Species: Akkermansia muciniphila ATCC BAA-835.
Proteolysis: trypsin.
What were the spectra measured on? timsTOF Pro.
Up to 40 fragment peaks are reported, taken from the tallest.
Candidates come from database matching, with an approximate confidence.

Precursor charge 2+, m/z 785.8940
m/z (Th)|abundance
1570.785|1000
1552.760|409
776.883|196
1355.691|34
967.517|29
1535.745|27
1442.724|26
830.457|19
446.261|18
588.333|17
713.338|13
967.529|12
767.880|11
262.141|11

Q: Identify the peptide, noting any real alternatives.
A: QSVASMHEIAAALDK (confident, 99%)

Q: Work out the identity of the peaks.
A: 262.14 (y2); 446.26 (y4); 588.33 (y6); 776.88 (precursor-H2O 2+); 830.46 (y8); 967.52 (y9); 1355.69 (y13); 1442.72 (y14); 1570.79 (precursor)